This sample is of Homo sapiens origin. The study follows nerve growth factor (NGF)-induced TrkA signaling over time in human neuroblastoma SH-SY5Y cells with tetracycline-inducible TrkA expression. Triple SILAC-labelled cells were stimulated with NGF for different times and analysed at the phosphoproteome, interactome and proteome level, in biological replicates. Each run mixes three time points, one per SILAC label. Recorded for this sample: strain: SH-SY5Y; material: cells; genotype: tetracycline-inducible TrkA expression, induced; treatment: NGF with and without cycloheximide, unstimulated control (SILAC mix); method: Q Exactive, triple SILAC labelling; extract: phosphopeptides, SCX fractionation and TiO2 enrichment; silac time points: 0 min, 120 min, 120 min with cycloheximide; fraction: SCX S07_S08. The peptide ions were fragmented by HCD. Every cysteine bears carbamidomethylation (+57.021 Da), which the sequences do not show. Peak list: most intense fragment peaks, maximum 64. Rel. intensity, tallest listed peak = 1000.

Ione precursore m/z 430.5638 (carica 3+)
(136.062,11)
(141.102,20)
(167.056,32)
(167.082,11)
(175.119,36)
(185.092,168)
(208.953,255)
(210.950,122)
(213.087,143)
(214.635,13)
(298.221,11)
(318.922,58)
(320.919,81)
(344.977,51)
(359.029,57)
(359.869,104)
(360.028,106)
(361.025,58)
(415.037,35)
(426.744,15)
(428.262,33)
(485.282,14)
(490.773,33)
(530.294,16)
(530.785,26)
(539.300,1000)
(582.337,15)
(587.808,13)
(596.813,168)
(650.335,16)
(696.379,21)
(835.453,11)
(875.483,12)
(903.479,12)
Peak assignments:
175.119	y1 +R
428.262	y4 +PGV
214.635	y4++
485.282	y5 +G
582.337	y6 +P
696.379	y8 +GG
426.744	y9++ +R
490.773	y10++ +Q
539.300	y11++ +P
359.869	y11+++
596.813	y12++ +D
213.087	b2 +PD
835.453	y9-NH3
530.785	y11-NH3++
587.808	y12-H2O++
185.092	a2
Best match: PDPQRGGPGPGVR
Assignment confidence: 0.99
Chemical formula: C54H88N20O17; Monoisotopic mass: 1288.6636 Da; Precursor error: +4.6 ppm; Intensity explained: 65%; Source protein: Protein PAXX (PAXX, Q9BUH6); Protein positions: 165-177; Neutral mass: 1288.670 Da; Order taken from the database: P10-V12